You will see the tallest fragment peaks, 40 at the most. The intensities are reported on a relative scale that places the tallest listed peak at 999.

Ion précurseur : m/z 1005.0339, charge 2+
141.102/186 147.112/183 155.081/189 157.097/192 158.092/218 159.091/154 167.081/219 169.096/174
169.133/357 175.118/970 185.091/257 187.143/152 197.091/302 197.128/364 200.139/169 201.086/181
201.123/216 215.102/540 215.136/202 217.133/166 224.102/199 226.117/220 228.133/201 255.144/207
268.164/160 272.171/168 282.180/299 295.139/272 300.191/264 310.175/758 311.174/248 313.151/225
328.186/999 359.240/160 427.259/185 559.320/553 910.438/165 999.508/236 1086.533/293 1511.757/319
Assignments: y1 at 175.118; y3 at 359.240; y5 at 559.320; y9 at 999.508; y10 at 1086.533; y14 at 1511.757; b2 at 215.102; b3 at 328.186; b4 at 427.259; y1-NH3 at 158.092; b2-H2O at 197.091; b3-H2O at 310.175; a3 at 300.191; int(AP-CO) at 141.102; int(PS-CO) at 157.097; int(PS-H2O) at 167.081; int(AP) at 169.096; int(PV-CO) at 169.133; int(PS) at 185.091; int(TI-CO) at 187.143; int(PV) at 197.128; int(AE) at 201.086; int(IS) at 201.123; int(TI) at 215.136; int(VAP) at 268.164; int(PSQ-H2O) at 295.139; int(PSQ) at 313.151
First choice: [Acetyl]-ATIVAPSQISPVEDAEALR [firm, 99%]
Modifications: acetylation on the N-terminus | Formula: C87H145N23O31 | Error: +2.8 ppm | Explained intensity: 78% | Bonds covered: 9 of 18 | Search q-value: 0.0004 | Observed mass: 2008.053 Da | Residues whose order the peaks leave open: A1-T2, P6-I9, P11-D14, A15-E16, A17-L18

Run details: The sample was digested using trypsin. The technique used to fragment the peptides was HCD.